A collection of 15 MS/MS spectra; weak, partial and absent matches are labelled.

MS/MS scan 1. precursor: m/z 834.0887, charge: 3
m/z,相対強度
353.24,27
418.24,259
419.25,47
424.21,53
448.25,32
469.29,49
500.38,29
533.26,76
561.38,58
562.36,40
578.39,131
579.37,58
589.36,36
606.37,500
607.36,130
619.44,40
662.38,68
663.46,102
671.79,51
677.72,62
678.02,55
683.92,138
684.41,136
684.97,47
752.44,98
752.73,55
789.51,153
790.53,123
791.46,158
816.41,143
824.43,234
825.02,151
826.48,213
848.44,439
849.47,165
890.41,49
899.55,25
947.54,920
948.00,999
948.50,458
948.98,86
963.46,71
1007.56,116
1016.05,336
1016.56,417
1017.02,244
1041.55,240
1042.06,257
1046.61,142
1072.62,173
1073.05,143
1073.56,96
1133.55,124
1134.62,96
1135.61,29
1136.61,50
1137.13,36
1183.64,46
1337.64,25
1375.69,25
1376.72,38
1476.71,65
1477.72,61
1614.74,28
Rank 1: AGVQLHPQHRLEGLDWEDGSVR picked at isotope +1
Est. probability: 99%
Modifications: none; Elemental formula: C108H167N35O34; Calculated mass: 2498.2415 Da; Explained intensity: 48%; Source protein: Pyridine nucleotide-disulfide oxidoreductase (BAE27_09855, A0A1E7YLH1)
Labelled peaks: {"418.24": "y4", "419.25": "y4 13C", "469.29": "b5", "533.26": "y5", "578.39": "a6", "589.36": "b6-NH3", "606.37": "b6", "607.36": "b6 13C", "619.44": "b11(2+)", "662.38": "y6", "678.02": "y17(3+)", "683.92": "b12(2+)", "791.46": "y20(3+)", "826.48": "b15(2+)", "848.44": "y7", "849.47": "y7 13C", "947.54": "y16(2+)", "963.46": "y8", "1016.05": "y17(2+)", "1041.55": "b18(2+)", "1072.62": "y18(2+)", "1133.55": "y10", "1134.62": "y10 13C", "1136.61": "y19(2+)", "1375.69": "y12"}

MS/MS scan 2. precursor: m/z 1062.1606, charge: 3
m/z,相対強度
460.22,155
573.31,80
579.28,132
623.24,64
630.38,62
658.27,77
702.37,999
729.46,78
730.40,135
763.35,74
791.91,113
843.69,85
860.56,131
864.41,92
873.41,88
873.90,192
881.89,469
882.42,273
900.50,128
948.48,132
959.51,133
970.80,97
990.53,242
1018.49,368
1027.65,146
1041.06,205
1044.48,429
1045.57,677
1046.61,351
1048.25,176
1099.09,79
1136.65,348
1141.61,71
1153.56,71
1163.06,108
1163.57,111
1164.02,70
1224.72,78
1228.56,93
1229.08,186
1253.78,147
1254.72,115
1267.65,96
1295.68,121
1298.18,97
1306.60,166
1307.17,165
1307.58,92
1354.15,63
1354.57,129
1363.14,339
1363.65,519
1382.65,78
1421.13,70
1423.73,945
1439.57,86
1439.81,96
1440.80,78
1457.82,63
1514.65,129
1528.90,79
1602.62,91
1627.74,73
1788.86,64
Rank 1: [Carbamyl]-VLEGKAGHGFNAATGEYGDMFEMGVIDPTK
Est. probability: 65%
Not ruled out: VLEGK[Carbamyl]AGHGFNAATGEYGDMFEMGVIDPTK - 15%
Positional isomers that this scan does not fully resolve.
Labelled peaks, taking the likeliest candidate: {"460.22": "y4", "573.31": "y5", "623.24": "b6-H2O", "729.46": "y7", "791.91": "b16(2+)", "860.56": "y8", "864.41": "b17-H2O(2+) or a9", "873.90": "b17(2+)", "959.51": "b19(2+)", "1136.65": "y10", "1153.56": "b11", "1163.06": "b22(2+)", "1224.72": "b12", "1228.56": "b23(2+)", "1267.65": "y11", "1295.68": "b13", "1306.60": "b25(2+)", "1354.15": "b26-H2O(2+)", "1363.14": "b26(2+)", "1382.65": "y12", "1421.13": "b27(2+)", "1439.81": "y13", "1440.80": "y13 13C", "1602.62": "y14", "1788.86": "y16"}

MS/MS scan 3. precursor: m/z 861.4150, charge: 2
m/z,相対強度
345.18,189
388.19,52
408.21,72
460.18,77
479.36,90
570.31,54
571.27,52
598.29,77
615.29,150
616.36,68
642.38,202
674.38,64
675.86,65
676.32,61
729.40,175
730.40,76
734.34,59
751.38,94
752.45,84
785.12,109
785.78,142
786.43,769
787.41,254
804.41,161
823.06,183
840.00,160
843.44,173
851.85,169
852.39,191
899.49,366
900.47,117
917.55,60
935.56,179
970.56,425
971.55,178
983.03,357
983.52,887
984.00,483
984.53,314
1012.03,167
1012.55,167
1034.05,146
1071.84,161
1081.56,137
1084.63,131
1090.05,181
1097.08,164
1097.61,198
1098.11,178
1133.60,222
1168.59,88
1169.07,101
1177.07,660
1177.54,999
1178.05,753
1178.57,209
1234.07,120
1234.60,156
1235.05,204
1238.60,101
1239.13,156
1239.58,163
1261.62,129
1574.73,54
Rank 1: MSLQQYALGSYAFNK picked at isotope +1
Est. probability: 90%
Modifications: none; Elemental formula: C78H117N19O23S; Calculated mass: 1719.8290 Da; Explained intensity: 30%
Labelled peaks: {"408.21": "y3", "460.18": "b4", "479.36": "y4", "570.31": "b5-H2O", "642.38": "y5", "729.40": "y6", "730.40": "y6 13C", "734.34": "b6-NH3", "751.38": "b6", "786.43": "y7", "787.41": "y7 13C", "804.41": "b7-H2O", "851.85": "parent-H2O(2+)", "899.49": "y8", "900.47": "y8 13C", "917.55": "b8-H2O", "935.56": "b8", "970.56": "y9", "971.55": "y9 13C", "1133.60": "y10", "1261.62": "y11", "1574.73": "b14"}

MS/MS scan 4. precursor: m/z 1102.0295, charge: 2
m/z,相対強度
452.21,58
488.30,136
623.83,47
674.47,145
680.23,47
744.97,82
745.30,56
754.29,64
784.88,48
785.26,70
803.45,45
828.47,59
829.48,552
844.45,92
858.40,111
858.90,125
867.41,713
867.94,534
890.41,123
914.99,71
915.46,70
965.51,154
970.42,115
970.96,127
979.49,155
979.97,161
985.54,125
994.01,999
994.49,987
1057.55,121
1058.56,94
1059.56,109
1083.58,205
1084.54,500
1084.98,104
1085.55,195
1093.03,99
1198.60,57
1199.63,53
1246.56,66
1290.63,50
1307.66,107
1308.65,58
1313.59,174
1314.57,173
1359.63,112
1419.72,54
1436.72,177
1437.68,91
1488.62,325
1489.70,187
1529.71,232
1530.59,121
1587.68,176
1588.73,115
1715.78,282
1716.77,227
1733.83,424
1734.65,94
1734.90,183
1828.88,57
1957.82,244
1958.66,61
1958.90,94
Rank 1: SEGPVPAEQFRN[Deamidated]SEGELEVK
Est. probability: 85%
Not ruled out: SEGPVPAEQ[Deamidated]FRNSEGELEVK - 15%
Positional isomers that this scan does not fully resolve.
Modifications: deamidation on N12; Elemental formula: C94H147N25O36; Calculated mass: 2202.0441 Da; Explained intensity: 45%; Source protein: 30S ribosomal protein S1 (BAE27_06585, A0A1E7YN56)
Labelled peaks, taking the likeliest candidate: {"452.21": "b5-H2O", "488.30": "y4", "674.47": "y6", "784.88": "b15-H2O(2+)", "803.45": "y7", "858.40": "b16(2+) or y15-H2O(2+)", "867.41": "y15(2+) or a9", "890.41": "y8", "914.99": "b17(2+)", "965.51": "y17(2+)", "979.49": "b18(2+)", "994.01": "y18(2+)", "1093.03": "parent-H2O(2+)", "1198.60": "b11", "1199.63": "b11 13C", "1290.63": "y11-H2O", "1313.59": "b12", "1314.57": "b12 13C", "1419.72": "y12-NH3", "1436.72": "y12", "1437.68": "y12 13C", "1529.71": "b14", "1530.59": "b14 13C", "1715.78": "b16", "1733.83": "y15", "1734.65": "y15 13C", "1828.88": "b17", "1957.82": "b18", "1958.66": "b18 13C"}

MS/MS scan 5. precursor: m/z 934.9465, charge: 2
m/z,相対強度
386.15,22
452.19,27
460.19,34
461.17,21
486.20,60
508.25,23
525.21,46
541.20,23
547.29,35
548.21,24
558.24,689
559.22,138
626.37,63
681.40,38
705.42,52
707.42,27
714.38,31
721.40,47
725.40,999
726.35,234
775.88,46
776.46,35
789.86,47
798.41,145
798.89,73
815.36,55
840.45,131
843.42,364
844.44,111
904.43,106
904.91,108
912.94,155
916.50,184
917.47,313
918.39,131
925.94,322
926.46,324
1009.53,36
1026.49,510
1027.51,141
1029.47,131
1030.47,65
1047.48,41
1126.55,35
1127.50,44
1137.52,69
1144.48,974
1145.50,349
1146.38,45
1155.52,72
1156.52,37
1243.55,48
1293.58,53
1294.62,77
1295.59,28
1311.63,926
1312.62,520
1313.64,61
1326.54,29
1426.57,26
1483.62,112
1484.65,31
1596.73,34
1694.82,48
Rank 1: AGTRGDGVEGEDVTHNVR
Est. probability: 99%
Modifications: none; Elemental formula: C74H121N27O30; Calculated mass: 1867.8773 Da; Explained intensity: 79%; Source protein: DNA ligase (ligA, A0A1E7YJA7); Cleavage: one end was not made by the enzyme
Labelled peaks: {"386.15": "b4", "508.25": "y4-NH3", "525.21": "y4", "541.20": "b6-NH3", "558.24": "b6", "559.22": "b6 13C", "626.37": "y5", "707.42": "y6-H2O", "714.38": "b8", "725.40": "y6", "726.35": "y6 13C", "798.41": "b16(2+)", "815.36": "a9", "840.45": "y7", "843.42": "b9", "844.44": "b9 13C", "925.94": "parent-H2O(2+)", "1009.53": "y9-NH3", "1026.49": "y9", "1027.51": "y9 13C", "1029.47": "b11", "1030.47": "b11 13C", "1126.55": "b12-H2O", "1127.50": "b12-NH3", "1137.52": "y10-H2O", "1144.48": "b12", "1145.50": "b12 13C", "1155.52": "y10", "1156.52": "y10 13C", "1243.55": "b13", "1293.58": "y12-H2O", "1294.62": "y12-NH3", "1295.59": "y12-NH3 13C", "1311.63": "y12", "1312.62": "y12 13C", "1326.54": "b14-H2O", "1426.57": "y13", "1483.62": "y14", "1484.65": "y14 13C", "1694.82": "b17"}

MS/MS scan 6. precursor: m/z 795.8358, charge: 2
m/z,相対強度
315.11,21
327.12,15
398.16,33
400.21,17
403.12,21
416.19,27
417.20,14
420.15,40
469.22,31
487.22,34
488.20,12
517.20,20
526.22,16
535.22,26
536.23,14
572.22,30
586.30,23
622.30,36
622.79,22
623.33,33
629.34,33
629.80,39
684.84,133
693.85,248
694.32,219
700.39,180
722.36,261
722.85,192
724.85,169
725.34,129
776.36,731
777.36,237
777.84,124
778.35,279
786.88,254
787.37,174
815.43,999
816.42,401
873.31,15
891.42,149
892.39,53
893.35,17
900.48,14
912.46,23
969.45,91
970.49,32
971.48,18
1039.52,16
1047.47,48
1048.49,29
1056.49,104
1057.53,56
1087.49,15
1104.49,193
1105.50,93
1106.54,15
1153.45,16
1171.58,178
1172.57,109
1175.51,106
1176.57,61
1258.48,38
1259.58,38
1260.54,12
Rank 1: AASGEAGRDPGSDSQGQ[Deamidated]
Est. probability: 55%
Not ruled out: AASGEAGRDPGSDSQ[Deamidated]GQ - 40%
Positional isomers that this scan does not fully resolve.
Source protein: Protein GrpE (grpE, A0A1E7YX74)
Labelled peaks, taking the likeliest candidate: {"315.11": "y3-H2O", "398.16": "b5-H2O", "403.12": "y4-NH3", "416.19": "b5", "420.15": "y4", "469.22": "b6-H2O", "487.22": "b6", "488.20": "b6 13C", "517.20": "y5-H2O", "535.22": "y5", "586.30": "b13(2+)", "622.30": "y6", "629.80": "b14(2+)", "693.85": "b15(2+)", "700.39": "b8", "722.36": "b16(2+)", "724.85": "y15(2+)", "776.36": "y8", "777.36": "y8 13C", "786.88": "parent-H2O(2+)", "815.43": "b9", "816.42": "b9 13C", "891.42": "y9", "892.39": "y9 13C", "912.46": "b10", "969.45": "b11", "970.49": "b11 13C", "1039.52": "b12-NH3", "1047.47": "y10", "1048.49": "y10 13C", "1056.49": "b12", "1057.53": "b12 13C", "1104.49": "y11", "1105.50": "y11 13C", "1171.58": "b13", "1172.57": "b13 13C", "1175.51": "y12", "1176.57": "y12 13C", "1258.48": "b14", "1259.58": "b14 13C"}

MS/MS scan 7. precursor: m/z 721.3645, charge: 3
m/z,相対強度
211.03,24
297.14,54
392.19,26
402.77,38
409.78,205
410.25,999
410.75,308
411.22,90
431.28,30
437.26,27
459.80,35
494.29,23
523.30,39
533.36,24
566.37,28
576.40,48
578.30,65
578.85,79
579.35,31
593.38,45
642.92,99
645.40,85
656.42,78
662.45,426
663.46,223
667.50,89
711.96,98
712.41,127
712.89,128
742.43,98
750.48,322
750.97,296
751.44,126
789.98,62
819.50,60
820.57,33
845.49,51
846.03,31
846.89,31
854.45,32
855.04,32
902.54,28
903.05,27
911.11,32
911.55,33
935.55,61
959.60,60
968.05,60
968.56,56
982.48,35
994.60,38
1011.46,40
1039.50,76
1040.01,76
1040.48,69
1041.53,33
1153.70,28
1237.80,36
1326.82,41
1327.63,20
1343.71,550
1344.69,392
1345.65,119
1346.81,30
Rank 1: LNNLEYNPNRDPQ[Deamidated]VYRR
Est. probability: 90%
Modifications: deamidation on Q13; Elemental formula: C93H144N30O30; Calculated mass: 2161.0665 Da; Explained intensity: 39%
Labelled peaks: {"211.03": "b2-NH3", "297.14": "y4(2+)", "410.25": "y6(2+)", "437.26": "b4-H2O", "494.29": "y3", "566.37": "b5-H2O", "576.40": "y4-NH3", "593.38": "y4", "711.96": "b12-H2O(2+)", "789.98": "y12(2+)", "819.50": "y6", "820.57": "y6 13C", "854.45": "y13(2+)", "911.11": "y14(2+)", "968.05": "y15(2+)", "994.60": "b16(2+)", "1343.71": "b11", "1344.69": "b11 13C"}

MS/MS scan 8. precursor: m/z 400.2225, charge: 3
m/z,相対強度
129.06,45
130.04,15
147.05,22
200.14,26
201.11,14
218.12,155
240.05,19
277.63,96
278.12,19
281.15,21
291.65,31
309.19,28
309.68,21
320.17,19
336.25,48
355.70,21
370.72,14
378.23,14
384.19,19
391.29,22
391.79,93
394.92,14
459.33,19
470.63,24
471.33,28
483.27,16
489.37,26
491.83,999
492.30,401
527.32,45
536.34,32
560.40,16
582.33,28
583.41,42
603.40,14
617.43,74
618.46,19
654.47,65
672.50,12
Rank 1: EGGRT[Dehydrated]VGAGVVSK
Est. probability: 25%
Not ruled out: E[Dehydrated]GGRTVGAGVVSK - 10%
Positional isomers that this scan does not fully resolve.
Labelled peaks, taking the likeliest candidate: {"129.06": "y1-H2O", "147.05": "y1", "291.65": "b6(2+)", "309.19": "y7(2+)", "355.70": "b8(2+)", "471.33": "y5-H2O", "489.37": "y5", "582.33": "b6", "617.43": "y7", "618.46": "y7 13C"}

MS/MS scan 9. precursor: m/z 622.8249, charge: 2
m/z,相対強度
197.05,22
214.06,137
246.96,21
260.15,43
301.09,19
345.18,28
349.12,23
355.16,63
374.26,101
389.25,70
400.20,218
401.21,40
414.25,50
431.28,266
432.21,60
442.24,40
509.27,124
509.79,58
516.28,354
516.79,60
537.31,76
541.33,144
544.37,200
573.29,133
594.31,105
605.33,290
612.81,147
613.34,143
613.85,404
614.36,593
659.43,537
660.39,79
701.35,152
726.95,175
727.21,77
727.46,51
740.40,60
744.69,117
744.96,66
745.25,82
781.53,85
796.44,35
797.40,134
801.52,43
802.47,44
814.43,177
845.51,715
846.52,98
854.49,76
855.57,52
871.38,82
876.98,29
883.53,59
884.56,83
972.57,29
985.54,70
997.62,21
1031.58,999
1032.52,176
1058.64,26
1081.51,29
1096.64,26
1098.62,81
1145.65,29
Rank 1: VNWWDIGNLK
Est. probability: 99%
Modifications: none; Elemental formula: C59H85N15O15; Calculated mass: 1243.6350 Da; Explained intensity: 64%; Source protein: SoxAX cytochrome complex subunit A (soxAZ, A0A088STQ1); Cleavage: one end was not made by the enzyme
Labelled peaks: {"197.05": "b2-NH3", "214.06": "b2", "260.15": "y2", "374.26": "y3", "400.20": "b3", "401.21": "b3 13C", "431.28": "y4", "432.21": "y4 13C", "516.28": "y8(2+)", "544.37": "y5", "573.29": "y9(2+)", "613.85": "parent-H2O(2+)", "659.43": "y6", "660.39": "y6 13C", "701.35": "b5", "796.44": "b6-H2O", "797.40": "b6-NH3", "814.43": "b6", "845.51": "y7", "846.52": "y7 13C", "854.49": "b7-NH3", "855.57": "b7-NH3 13C", "871.38": "b7", "985.54": "b8", "1031.58": "y8", "1032.52": "y8 13C", "1081.51": "b9-NH3", "1098.62": "b9", "1145.65": "y9"}

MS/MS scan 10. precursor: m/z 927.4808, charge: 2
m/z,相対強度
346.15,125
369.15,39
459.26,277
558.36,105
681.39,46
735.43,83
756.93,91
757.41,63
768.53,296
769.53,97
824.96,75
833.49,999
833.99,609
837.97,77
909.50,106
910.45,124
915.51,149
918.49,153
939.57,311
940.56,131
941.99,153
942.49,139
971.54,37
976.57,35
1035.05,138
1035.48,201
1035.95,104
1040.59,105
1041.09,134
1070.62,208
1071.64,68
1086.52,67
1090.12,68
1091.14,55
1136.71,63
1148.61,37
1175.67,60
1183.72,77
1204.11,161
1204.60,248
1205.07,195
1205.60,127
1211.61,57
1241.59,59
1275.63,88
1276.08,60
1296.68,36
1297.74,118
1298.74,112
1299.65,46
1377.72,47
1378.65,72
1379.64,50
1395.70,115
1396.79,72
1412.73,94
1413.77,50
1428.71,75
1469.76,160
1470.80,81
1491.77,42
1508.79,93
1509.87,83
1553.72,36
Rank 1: TSPVGNN[Deamidated]LMGNPLVIGNR
Est. probability: 50%
Not ruled out: TSPVGN[Deamidated]NLMGNPLVIGNR - 45%
Positional isomers that this scan does not fully resolve.
Source protein: TetH (tetH, A4ZV25)
Labelled peaks, taking the likeliest candidate: {"346.15": "y3", "459.26": "y4", "558.36": "y5", "735.43": "y14(2+)", "768.53": "y7", "769.53": "y7 13C", "833.49": "y16(2+)", "915.51": "b9", "918.49": "parent-H2O(2+)", "939.57": "y9", "940.56": "y9 13C", "1070.62": "y10", "1071.64": "y10 13C", "1086.52": "b11", "1296.68": "b13", "1298.74": "y12", "1299.65": "y12 13C", "1377.72": "b14-H2O", "1378.65": "b14-NH3", "1379.64": "b14-NH3 13C", "1395.70": "b14", "1396.79": "b14 13C", "1412.73": "y13", "1413.77": "y13 13C", "1469.76": "y14", "1470.80": "y14 13C", "1491.77": "b15-NH3", "1508.79": "b15", "1509.87": "b15 13C"}

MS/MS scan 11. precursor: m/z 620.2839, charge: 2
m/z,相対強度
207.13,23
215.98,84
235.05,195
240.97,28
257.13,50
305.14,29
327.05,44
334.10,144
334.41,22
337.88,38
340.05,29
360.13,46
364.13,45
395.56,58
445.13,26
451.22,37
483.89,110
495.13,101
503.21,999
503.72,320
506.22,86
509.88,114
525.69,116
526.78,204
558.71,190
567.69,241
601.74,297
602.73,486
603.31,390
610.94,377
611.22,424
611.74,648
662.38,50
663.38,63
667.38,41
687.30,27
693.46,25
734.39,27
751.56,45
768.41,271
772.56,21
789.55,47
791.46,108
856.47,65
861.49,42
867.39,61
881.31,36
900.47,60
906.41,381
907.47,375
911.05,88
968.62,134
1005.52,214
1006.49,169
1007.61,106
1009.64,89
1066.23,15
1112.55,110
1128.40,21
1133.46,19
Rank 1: AYVN[Deamidated]GRSEQQS
Est. probability: 99%
Modifications: deamidation on N4; Elemental formula: C50H78N16O21; Calculated mass: 1238.5527 Da; Explained intensity: 35%; Source protein: Integration host factor subunit alpha (ihfA, A0A1E7YR93)
Labelled peaks: {"207.13": "a2", "215.98": "y2-H2O", "235.05": "b2", "334.10": "b3", "503.21": "y9(2+)", "506.22": "b5", "567.69": "b10(2+)", "611.22": "parent-H2O(2+)", "662.38": "b6", "734.39": "y6", "791.46": "y7", "861.49": "b8-NH3", "906.41": "y8", "1005.52": "y9"}

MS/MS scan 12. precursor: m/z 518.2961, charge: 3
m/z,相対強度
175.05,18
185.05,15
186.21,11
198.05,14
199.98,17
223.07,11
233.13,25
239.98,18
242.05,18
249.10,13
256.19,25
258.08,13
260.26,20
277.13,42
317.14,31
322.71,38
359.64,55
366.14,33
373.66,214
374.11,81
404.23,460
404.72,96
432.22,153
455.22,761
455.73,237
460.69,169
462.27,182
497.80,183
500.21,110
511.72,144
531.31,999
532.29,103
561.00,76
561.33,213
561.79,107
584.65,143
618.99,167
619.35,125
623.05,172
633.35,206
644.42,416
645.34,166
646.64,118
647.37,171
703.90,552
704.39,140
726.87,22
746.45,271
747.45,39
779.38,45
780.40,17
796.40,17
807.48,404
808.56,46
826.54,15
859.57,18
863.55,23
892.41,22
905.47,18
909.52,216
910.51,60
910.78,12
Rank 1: EHVPVAIYLVN[Deamidated]GIK
Est. probability: 98%
Modifications: deamidation on N11; Elemental formula: C73H117N17O20; Calculated mass: 1551.8661 Da; Explained intensity: 72%; Source protein: RNA-binding protein Hfq (hfq, A0A1E7YTU3)
Labelled peaks: {"260.26": "y2", "322.71": "y6(2+)", "366.14": "b3", "373.66": "b7(2+)", "404.23": "y7(2+)", "432.22": "y4", "455.22": "b8(2+)", "460.69": "y8(2+)", "511.72": "b9(2+)", "531.31": "y5", "532.29": "y5 13C", "561.33": "b10(2+)", "618.99": "b11(2+)", "633.35": "b6", "644.42": "y6", "645.34": "y6 13C", "647.37": "b12(2+)", "703.90": "b13(2+)", "746.45": "b7", "747.45": "b7 13C", "807.48": "y7", "808.56": "y7 13C", "909.52": "b8", "910.51": "b8 13C"}

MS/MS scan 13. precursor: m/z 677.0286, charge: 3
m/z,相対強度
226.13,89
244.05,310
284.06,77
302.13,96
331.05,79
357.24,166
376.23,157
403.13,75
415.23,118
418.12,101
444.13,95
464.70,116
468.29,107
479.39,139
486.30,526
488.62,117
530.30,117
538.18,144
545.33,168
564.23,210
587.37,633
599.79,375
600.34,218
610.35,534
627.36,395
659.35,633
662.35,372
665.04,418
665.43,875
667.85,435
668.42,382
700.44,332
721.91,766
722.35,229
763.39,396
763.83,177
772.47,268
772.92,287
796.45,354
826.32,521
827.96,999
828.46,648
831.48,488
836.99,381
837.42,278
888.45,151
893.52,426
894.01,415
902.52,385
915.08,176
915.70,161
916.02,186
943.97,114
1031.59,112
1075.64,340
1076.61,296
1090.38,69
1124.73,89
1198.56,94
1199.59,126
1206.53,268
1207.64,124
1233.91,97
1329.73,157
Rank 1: AASVAGLMITT[Dehydrated]EAMITELPK
Est. probability: 45%
Not ruled out: AAS[Dehydrated]VAGLMITTEAMITELPK - 15%; AASVAGLMIT[Dehydrated]TEAMITELPK - 15%; AASVAGLMITTE[Dehydrated]AMITELPK - 5%
Positional isomers that this scan does not fully resolve.
Source protein: Chaperonin GroEL (groEL, A0A1E7YW66)
Labelled peaks, taking the likeliest candidate: {"226.13": "y2-H2O", "244.05": "y2", "357.24": "y3", "468.29": "y4-H2O", "486.30": "y4", "564.23": "b12(2+)", "587.37": "y5", "599.79": "b13(2+)", "665.04": "y12(2+)", "700.44": "y6", "721.91": "b15(2+)", "763.39": "b16-H2O(2+)", "772.47": "b16(2+)", "796.45": "b9-H2O", "827.96": "b17-H2O(2+)", "831.48": "y7", "836.99": "b17(2+)", "893.52": "b18(2+)", "902.52": "y8", "943.97": "y18(2+)", "1031.59": "y9", "1198.56": "b13", "1329.73": "b14"}

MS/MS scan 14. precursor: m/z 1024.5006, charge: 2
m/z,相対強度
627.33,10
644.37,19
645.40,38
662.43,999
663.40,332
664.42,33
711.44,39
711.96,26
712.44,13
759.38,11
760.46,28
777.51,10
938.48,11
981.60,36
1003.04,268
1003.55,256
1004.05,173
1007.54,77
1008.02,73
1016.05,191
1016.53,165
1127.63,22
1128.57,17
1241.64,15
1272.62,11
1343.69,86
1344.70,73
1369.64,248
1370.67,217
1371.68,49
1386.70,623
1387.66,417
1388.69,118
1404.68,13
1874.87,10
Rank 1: [Carbamyl]-LNNLEYNPNRDPQVYR
Est. probability: 40%
Labelled peaks: {"627.33": "b5", "644.37": "y5-H2O", "645.40": "y5-NH3", "662.43": "y5", "663.40": "y5 13C", "711.44": "y11(2+)", "759.38": "y6-H2O", "760.46": "y6-NH3", "777.51": "y6", "1127.63": "y9-NH3", "1128.57": "y9-NH3 13C", "1369.64": "b11-NH3", "1370.67": "b11-NH3 13C", "1386.70": "b11", "1387.66": "b11 13C"}

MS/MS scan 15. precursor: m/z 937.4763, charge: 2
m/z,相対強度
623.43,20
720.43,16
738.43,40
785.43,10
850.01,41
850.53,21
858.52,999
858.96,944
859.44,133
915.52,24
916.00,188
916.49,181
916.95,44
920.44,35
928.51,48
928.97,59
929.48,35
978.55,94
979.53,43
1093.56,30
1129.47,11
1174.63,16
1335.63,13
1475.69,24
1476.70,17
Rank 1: [Carbamyl]-DPGLINKDPYGSGWIAK
Est. probability: 40%
Labelled peaks: {"858.52": "y16(2+)", "928.51": "parent-H2O(2+)", "978.55": "y9", "979.53": "y9 13C", "1093.56": "y10"}

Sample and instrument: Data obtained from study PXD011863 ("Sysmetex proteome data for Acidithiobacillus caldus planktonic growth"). The sample was obtained from Acidithiobacillus caldus. Proteolytic enzyme: trypsin. MS/MS acquired on LTQ Orbitrap Elite. Fragments were measured at unit resolution, so match them within 0.5 m/z.